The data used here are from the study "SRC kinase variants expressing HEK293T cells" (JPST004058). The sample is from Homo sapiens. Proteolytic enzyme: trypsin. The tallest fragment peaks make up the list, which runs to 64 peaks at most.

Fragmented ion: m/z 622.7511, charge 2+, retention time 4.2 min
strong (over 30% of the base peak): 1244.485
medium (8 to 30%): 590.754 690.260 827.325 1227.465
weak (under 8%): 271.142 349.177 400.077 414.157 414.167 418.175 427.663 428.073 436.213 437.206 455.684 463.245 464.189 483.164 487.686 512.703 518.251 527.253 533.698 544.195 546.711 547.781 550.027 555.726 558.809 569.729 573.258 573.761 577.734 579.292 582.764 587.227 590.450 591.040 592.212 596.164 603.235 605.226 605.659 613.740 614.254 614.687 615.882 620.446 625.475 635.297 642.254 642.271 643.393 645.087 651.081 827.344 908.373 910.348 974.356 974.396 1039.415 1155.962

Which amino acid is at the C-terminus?
Arginine, symbol R.

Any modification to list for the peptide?
Yes. Reportable: oxidation on M4 and phosphorylation on Y8.

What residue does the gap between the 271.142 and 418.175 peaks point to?
The difference is 147.033, which corresponds to methionine (M) with oxidation, residue mass 147.035.

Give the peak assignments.
590.754 (precursor-CH4SO++), 690.260 (y5), 827.325 (y6), 487.686 (y7++), 603.235 (y4), 573.761 (precursor-H3PO4++), 587.227 (y9++), 414.167 (y6++), 455.684 (y7-CH4SO++), 613.740 (precursor-H2O++), 418.175 (b4), 271.142 (b3), 642.271 (b6), 974.356 (y7), 635.297 (b7-CH4SO)

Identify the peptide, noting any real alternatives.
1. AAQM(+15.99)HSGY(+79.97)QR: 99%